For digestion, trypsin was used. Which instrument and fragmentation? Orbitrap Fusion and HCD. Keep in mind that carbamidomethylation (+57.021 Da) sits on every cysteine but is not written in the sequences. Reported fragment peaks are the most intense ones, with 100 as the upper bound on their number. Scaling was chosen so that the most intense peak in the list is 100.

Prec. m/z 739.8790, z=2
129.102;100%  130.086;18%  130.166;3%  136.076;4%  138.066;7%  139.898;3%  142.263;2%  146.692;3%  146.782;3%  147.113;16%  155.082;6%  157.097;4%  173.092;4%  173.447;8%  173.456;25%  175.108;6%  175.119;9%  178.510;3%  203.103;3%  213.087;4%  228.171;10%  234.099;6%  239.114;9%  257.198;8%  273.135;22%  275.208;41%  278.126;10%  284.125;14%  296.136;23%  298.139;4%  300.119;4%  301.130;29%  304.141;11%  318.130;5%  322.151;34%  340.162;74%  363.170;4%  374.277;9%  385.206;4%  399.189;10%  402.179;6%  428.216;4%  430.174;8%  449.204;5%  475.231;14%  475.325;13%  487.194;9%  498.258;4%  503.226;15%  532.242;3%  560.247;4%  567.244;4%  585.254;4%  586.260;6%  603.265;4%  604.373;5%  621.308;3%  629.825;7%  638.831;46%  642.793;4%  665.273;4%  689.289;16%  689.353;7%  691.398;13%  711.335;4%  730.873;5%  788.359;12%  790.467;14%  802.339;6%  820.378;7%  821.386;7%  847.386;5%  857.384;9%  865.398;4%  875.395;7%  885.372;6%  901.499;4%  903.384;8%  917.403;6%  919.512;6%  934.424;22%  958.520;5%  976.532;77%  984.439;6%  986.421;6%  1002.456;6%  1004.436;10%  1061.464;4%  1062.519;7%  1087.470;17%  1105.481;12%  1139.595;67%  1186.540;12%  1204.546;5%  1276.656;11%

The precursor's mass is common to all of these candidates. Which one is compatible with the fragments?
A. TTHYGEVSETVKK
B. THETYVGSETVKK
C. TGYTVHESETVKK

Answer: A
For the b and y ions, the match counts are 23 for A, 13 for B and 12 for C.

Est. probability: 99%
Assigned peaks:
129.102,y(1)-H2O
976.532,y(9)
340.162,b(3)
1139.595,y(10)
638.831,y(11)^2
275.208,y(2)
322.151,b(3)-H2O
301.130,int(HY)
273.135,int(HY-CO)
130.086,y(1)-NH3
1087.470,b(10)-H2O
689.289,b(6)
147.113,y(1)
503.226,b(4)
790.467,y(7)
475.231,a(4)
691.398,y(6)
475.325,y(4)
1186.540,b(11)-H2O
1105.481,b(10)
788.359,b(7)
1276.656,y(11)
1004.436,b(9)
228.171,int(VK)
374.277,y(3)
239.114,int(TH)
857.384,b(8)-H2O
487.194,int(HYGE)
257.198,y(2)-H2O
629.825,y(11)-H2O^2
875.395,b(8)
689.353,y(12)^2
919.512,y(8)
986.421,b(9)-H2O
402.179,int(THY)
175.108,a(2)
1204.546,b(11)
958.520,y(9)-H2O
449.204,int(YGEV)
604.373,y(5)
318.130,int(SET)
730.873,prec-H2O^2
300.119,int(SET-H2O)
901.499,y(8)-H2O
560.247,b(5)
136.076,imm. Y
203.103,b(2)